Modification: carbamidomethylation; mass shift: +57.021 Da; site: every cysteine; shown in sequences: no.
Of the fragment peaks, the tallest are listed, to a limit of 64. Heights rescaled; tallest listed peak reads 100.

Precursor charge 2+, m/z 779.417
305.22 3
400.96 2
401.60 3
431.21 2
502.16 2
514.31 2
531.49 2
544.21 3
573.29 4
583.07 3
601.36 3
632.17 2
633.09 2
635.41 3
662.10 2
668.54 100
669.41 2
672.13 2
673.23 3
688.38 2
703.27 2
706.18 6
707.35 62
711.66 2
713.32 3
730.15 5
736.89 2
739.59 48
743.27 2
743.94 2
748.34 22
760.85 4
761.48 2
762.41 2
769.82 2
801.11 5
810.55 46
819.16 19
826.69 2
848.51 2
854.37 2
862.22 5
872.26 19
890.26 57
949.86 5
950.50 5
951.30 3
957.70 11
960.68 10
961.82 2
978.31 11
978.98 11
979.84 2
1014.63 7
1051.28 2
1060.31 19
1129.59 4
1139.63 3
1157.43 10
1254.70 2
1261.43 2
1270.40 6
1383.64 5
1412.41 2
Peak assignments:
b5	544.21
a6	573.29
b6	601.36
y6	668.54
y6+i	669.41
b7-H2O	730.15
y7	739.59
y14²⁺	743.94
b7	748.34
y8	810.55
b8	819.16
b9-H2O	872.26
b9	890.26
y9	957.70
y10	1014.63
b12-H2O	1139.63
b12	1157.43
b14	1383.64
Peptide matches:
1. ALDEDGFAAPGLIIR (firm, 99%)
Theoretical neutral mass: 1556.8199 Da
Intensity explained: 62%
Backbone bonds with an ion: 8 of 14
Order not shown by the fragments: L2-D5, P10-L12

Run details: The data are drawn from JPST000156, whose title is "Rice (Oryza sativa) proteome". The sample under study is from Oryza sativa. Sample details: material: undifferentiated cultured cells; extract: tryptic digest. The enzyme used for digestion was trypsin. Note that the instrument was LTQ Orbitrap. Fragment tolerance: 0.5 m/z.